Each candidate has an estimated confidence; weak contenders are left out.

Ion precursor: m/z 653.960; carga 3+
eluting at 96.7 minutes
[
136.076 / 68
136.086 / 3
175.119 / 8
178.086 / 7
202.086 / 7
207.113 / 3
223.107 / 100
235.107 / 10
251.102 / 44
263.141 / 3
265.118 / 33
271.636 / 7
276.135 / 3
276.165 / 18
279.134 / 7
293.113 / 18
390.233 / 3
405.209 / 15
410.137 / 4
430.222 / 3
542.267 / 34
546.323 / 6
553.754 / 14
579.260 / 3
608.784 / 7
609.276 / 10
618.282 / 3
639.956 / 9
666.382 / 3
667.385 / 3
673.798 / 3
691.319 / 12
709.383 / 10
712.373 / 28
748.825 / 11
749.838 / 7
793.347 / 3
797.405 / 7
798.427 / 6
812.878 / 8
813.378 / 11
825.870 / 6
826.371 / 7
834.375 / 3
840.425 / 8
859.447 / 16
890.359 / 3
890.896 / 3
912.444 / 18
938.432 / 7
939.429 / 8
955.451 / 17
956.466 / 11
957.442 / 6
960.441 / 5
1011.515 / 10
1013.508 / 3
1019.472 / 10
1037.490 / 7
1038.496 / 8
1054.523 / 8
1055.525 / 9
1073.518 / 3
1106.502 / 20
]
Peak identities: y1 at 175.119, y2 at 276.165, y3 at 405.209, y4 at 542.267, y4++ at 271.636, y6 at 712.373, y7 at 859.447, y7++ at 430.222, y8 at 1019.472, y9 at 1106.502, y9++ at 553.754, y11++ at 691.319, y12++ at 748.825, y13++ at 812.878, y10-H2O++ at 608.784, y10-NH3++ at 609.276, immonium Y at 136.076, y13++ isotope at 813.378
Plausible peptides: {"[Carbamyl]-YEKDFQSC[Carbamidomethyl]FGLHETR": "99%"}
PTMs: carbamylation on the N-terminus and carbamidomethylation on C8
Chemical formula: C85H122N24O28S
Monoisotopic mass: 1958.8581 Da
Cleavages seen: 11 of 14
Protein's organism: Homo sapiens

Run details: Species of origin: Homo sapiens. Sample conditions: strain: LoVo. Protease used: trypsin. Fragmentation type: HCD.